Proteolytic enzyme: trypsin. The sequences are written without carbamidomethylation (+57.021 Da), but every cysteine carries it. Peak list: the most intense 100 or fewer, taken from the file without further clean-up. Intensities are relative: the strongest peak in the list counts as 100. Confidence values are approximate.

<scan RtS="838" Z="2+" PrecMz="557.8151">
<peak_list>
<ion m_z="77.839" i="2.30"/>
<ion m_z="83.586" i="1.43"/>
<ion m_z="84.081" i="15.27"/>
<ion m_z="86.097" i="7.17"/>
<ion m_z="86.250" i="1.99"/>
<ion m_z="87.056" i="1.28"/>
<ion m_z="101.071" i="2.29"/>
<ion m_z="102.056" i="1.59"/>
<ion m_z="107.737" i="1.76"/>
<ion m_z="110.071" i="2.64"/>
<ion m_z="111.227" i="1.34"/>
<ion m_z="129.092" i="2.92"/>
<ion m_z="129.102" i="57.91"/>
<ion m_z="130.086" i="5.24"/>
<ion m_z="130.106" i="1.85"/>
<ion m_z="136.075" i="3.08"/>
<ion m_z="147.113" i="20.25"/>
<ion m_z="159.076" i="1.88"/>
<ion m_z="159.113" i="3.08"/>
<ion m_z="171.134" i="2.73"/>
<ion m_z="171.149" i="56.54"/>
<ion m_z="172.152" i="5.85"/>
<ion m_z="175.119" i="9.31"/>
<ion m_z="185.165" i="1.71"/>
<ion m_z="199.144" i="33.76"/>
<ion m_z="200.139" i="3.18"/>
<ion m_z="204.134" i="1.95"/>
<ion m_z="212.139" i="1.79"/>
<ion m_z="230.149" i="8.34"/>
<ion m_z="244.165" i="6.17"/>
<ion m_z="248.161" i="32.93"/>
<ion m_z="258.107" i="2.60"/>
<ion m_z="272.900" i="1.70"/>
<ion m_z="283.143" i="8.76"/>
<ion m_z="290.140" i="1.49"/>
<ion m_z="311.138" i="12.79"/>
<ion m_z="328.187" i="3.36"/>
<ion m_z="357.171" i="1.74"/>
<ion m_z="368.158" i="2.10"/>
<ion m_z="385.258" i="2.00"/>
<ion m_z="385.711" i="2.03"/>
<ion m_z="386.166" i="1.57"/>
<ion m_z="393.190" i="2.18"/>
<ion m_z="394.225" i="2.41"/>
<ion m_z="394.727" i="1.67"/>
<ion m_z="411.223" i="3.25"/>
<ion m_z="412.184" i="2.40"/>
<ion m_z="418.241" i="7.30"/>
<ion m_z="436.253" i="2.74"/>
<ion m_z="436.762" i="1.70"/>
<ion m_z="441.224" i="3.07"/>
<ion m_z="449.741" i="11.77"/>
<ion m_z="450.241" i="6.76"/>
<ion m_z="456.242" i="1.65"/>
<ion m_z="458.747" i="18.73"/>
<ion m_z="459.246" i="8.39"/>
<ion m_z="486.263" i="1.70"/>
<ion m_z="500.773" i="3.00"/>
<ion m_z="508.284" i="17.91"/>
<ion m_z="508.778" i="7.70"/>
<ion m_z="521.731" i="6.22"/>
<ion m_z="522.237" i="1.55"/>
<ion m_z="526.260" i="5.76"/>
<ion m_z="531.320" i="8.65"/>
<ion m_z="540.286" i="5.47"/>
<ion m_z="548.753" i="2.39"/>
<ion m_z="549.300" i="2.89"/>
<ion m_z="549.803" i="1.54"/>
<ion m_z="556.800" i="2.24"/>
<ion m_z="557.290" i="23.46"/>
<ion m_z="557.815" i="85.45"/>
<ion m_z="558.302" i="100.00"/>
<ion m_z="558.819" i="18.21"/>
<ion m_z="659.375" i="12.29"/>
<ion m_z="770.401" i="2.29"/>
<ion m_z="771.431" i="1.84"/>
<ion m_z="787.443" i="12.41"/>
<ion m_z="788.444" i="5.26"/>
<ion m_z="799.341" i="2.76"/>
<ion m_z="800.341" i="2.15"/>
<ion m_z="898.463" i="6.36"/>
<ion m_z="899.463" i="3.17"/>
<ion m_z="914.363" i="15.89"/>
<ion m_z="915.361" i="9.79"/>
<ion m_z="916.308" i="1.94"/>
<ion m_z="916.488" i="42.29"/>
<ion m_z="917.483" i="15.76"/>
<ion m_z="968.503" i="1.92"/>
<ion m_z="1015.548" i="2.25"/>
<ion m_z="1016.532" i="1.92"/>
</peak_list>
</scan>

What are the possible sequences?
* VVEQQIRDK (0.99)

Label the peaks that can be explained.
84.08,immonium K-NH3
86.10,immonium L/I
101.07,immonium Q
102.06,immonium E
129.10,y1-H2O
130.09,y1-NH3
130.11,y1-H2O iso1
147.11,y1
171.15,a2
172.15,a2 iso1
199.14,b2
258.11,int EQ
328.19,b3
368.16,int EQQ-H2O
385.71,y6-NH3 2+
386.17,int EQQ
394.23,y6 2+
394.73,y6 2+ iso1
418.24,y3
449.74,y7-H2O 2+
450.24,y7-H2O 2+ iso1
456.24,b4
458.75,y7 2+
459.25,y7 2+ iso1
508.28,y8 2+
531.32,y4
549.30,prec-NH3 2+
549.80,prec-NH3 2+ iso1
557.82,prec 2+
659.38,y5
770.40,y6-NH3
787.44,y6
788.44,y6 iso1
898.46,y7-H2O
899.46,y7-H2O iso1
916.49,y7
968.50,b8
1015.55,y8